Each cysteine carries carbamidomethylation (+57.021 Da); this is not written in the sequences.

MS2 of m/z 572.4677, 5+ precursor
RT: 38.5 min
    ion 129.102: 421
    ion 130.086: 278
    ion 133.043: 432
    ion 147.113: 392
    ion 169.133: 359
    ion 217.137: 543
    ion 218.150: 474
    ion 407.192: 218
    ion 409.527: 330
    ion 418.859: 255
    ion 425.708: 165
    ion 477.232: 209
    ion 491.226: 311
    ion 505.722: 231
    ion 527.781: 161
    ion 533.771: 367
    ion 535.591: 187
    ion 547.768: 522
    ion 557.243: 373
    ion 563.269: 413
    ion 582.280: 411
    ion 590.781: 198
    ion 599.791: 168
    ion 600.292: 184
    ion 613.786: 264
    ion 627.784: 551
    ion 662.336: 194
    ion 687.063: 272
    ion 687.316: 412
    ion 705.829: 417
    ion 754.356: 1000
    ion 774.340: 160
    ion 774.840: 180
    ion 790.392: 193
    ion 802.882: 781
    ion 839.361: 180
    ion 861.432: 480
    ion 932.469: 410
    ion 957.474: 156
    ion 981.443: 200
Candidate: IMNHARSFHCPPPDEHAAQVSEEAK - 0.99
Modified residues: only the fixed ones | Molecular formula: C121H184N38O39S2 | Theoretical neutral mass: 2857.3024 Da | Cleavages seen: 13 of 24 | Source protein: non-specific serine/threonine protein kinase (LOC113507599, A0A7E5WZD4) | Position in protein: 344-368 | Protein's organism: Trichoplusia ni | Stretches of unproven order: I1-F8, P13-D14, E15-H16, S21-E23
Matched peaks: 129.10 (y1-H2O) | 130.09 (y1-NH3) | 133.04 (imm C(cam)) | 147.11 (y1) | 217.14 (a2) | 218.15 (y2) | 407.19 (internal PPPD) | 418.86 (b10 3+) | 535.59 (y15 3+) | 547.77 (b9 2+) | 563.27 (y5) | 590.78 (y11-H2O 2+) | 599.79 (y11 2+) | 600.29 (y11 2+ isotope) | 627.78 (b10 2+) | 662.34 (y6) | 705.83 (y13 2+) | 754.36 (y14 2+) | 790.39 (y7) | 802.88 (y15 2+) | 861.43 (y8) | 932.47 (y9) | 957.47 (b8)

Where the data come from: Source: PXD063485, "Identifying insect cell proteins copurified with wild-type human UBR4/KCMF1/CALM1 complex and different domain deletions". Source organism: Trichoplusia ni. Conditions of this sample: strain: High Five cells; material: purified recombinant human UBR4/KCMF1/CALM1 complex with copurified insect proteins; extract: HisTrap affinity and size-exclusion purification. Cleavage enzyme: trypsin. Instrument = Orbitrap Exploris 480; fragmentation = HCD.